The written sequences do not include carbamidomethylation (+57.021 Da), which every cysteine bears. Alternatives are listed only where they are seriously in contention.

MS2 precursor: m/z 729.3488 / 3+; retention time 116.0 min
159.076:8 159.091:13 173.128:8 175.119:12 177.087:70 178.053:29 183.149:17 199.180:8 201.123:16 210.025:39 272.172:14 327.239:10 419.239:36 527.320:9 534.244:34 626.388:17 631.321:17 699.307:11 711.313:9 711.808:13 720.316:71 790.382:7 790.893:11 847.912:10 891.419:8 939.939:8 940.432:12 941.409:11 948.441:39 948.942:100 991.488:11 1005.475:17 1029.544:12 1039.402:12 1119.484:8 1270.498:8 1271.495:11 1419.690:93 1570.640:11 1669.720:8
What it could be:
1. KVVAEVYDQERFDN(deam)SDLSA [0.75]
2. KVVAEVYDQ(deam)ERFDNSDLSA [0.20]
The fragments leave the site open.
Neutral mass: 2185.025 Da
Fragment annotation (best match):
159.076 8 y2-H2O
159.091 13 unassigned
173.128 8 unassigned
175.119 12 unassigned
177.087 70 y2
178.053 29 unassigned
183.149 17 unassigned
199.180 8 unassigned
201.123 16 unassigned
210.025 39 unassigned
272.172 14 unassigned
327.239 10 b3
419.239 36 unassigned
527.320 9 b5
534.244 34 unassigned
626.388 17 b6
631.321 17 unassigned
699.307 11 unassigned
711.313 9 unassigned
711.808 13 unassigned
720.316 71 unassigned
790.382 7 b13^2
790.893 11 unassigned
847.912 10 b14^2
891.419 8 b15^2
939.939 8 b16-H2O^2
940.432 12 b16-NH3^2
941.409 11 unassigned
948.441 39 unassigned
948.942 100 b16^2
991.488 11 unassigned
1005.475 17 b17^2
1029.544 12 unassigned
1039.402 12 unassigned
1119.484 8 unassigned
1270.498 8 unassigned
1271.495 11 unassigned
1419.690 93 unassigned
1570.640 11 unassigned
1669.720 8 unassigned

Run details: The study covers Homo sapiens and Mus musculus. Cleaved with trypsin. Run on Q Exactive.